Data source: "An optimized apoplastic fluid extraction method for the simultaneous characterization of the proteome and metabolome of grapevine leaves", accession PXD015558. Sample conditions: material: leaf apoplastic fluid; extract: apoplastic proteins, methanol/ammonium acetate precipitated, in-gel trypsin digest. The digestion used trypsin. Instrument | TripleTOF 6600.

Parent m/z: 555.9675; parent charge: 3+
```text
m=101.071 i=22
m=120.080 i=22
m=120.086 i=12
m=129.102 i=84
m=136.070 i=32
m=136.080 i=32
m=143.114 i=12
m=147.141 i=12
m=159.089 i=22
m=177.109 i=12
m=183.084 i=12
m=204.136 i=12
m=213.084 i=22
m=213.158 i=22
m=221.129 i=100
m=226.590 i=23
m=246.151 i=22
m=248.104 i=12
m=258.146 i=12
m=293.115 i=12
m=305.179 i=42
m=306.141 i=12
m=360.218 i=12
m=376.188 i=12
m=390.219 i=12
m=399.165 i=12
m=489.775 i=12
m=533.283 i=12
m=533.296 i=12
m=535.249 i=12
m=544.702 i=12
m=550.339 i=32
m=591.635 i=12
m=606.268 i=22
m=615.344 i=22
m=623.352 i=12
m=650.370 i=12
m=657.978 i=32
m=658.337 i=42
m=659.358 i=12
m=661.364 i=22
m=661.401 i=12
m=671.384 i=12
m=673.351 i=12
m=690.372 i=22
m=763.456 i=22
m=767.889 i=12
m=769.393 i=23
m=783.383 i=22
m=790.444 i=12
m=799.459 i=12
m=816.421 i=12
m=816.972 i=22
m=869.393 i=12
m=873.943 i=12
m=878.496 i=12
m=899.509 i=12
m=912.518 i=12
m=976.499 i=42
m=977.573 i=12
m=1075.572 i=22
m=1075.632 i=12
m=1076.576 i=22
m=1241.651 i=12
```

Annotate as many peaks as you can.
129.102 = y1-H2O, 159.089 = W immonium, 258.146 = y5-H2O 2+, 305.179 = y3, 533.296 = y5, 615.344 = b10-NH3 2+, 623.352 = y11 2+, 661.401 = y6, 673.351 = b6-NH3, 690.372 = b6, 769.393 = y13 2+, 790.444 = y7, 976.499 = y8, 1075.572 = y9, 1076.576 = y9 isotope

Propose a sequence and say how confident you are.
1. KYEAVVWEKLDGTK - 99%

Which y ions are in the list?
y3, y5, y6, y7, y8, y9, y11 and y13.